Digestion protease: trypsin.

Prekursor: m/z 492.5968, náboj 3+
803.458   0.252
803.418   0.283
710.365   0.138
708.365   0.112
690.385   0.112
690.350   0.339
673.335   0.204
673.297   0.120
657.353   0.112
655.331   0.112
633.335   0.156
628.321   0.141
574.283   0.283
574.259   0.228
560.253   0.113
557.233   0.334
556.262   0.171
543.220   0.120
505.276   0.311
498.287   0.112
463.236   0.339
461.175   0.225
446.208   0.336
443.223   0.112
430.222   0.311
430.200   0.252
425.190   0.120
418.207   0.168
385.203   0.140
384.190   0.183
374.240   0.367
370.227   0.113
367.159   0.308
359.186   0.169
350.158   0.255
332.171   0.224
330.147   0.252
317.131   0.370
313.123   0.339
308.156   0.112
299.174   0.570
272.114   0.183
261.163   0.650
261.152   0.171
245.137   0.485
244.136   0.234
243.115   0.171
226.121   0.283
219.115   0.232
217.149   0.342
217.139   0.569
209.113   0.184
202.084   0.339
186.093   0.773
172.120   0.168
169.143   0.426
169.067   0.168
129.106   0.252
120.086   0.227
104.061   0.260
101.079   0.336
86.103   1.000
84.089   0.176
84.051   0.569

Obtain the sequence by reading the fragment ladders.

The 3+ precursor at m/z 492.5968 corresponds to a neutral mass of 1474.769 Da.

y series | from C-terminus | start H2O + H+ (19.018):
y2 261.152: +242.134 = a gap that could be E + L/I, or K + N
y3 374.240: +113.088 = L/I
y4 505.276: +131.036 = M
y5 633.335: +128.059 = Q
y6 690.350: +57.015 = G
Final y -> MH+: 785.43 = residues not identified by this step

b-ion ladder, read starting at the N-terminus, from a single proton (1.007):
b2 245.137: +244.130 = a gap that could be F + P, or L/I + M
b3 332.171: +87.034 = S
b4 446.208: +114.037 = N
b5 574.259: +128.051 = Q
b6 673.335: +99.076 = V

Joining the ladders at b 673.335 and y 690.350: 113.10 = L/I

Sequence with mass gaps: <244.130>SNQVLGQML<242.134>. Read L as L or I.

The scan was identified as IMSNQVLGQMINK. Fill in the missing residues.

Gap 244.130 -> IM (244.125)
Gap 242.134 -> NK (242.138)
Peptide mass: 1474.764 Da (calculated).

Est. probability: 99%
Fragment annotation: 261.15 y2, 374.24 y3, 505.28 y4, 633.34 y5, 690.35 y6, 803.46 y7, 245.14 b2, 332.17 b3, 446.21 b4, 574.26 b5, 673.34 b6, 244.14 y2-NH3, 556.26 b5-H2O, 557.23 b5-NH3, 655.33 b6-H2O, 217.14 a2, 418.21 a4, 299.17 internal LGQ, 317.13 internal GQM, 330.15 internal SNQ, 461.18 internal MSNQ